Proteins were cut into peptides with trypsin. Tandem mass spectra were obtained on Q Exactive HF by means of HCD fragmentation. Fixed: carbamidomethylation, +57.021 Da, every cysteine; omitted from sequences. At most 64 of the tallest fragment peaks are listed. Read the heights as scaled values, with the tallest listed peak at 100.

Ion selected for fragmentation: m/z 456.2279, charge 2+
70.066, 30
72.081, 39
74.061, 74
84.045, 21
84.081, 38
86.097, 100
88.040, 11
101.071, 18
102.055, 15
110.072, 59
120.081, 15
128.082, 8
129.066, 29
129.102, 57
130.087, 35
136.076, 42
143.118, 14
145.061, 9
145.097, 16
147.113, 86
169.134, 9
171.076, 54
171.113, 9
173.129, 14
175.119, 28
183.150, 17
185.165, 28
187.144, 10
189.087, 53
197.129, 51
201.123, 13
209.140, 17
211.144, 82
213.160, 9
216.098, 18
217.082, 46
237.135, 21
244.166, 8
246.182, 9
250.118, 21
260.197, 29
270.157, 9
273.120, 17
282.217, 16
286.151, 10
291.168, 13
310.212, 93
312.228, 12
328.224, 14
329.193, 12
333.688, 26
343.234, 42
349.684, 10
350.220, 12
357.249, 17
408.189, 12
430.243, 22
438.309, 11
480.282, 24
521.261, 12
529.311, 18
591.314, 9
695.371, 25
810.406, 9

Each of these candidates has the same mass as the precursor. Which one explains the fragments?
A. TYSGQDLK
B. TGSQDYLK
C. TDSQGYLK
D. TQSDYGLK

Answer: C (TDSQGYLK). Matching b and y ions: 3 for A, 3 for B, 6 for C and 4 for D.

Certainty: very high, 99%
Marked peaks:
74.061  a(1)
84.045  Imm-Q-NH3
84.081  Imm-K-NH3
86.097  Imm-L/I
88.040  Imm-D
101.071  Imm-Q
129.102  y(1)-H2O
130.087  y(1)-NH3
136.076  Imm-Y
147.113  y(1)
189.087  a(2)
217.082  b(2)
260.197  y(2)
273.120  internal SQG
480.282  y(4)
591.314  y(5)-NH3
695.371  y(6)
810.406  y(7)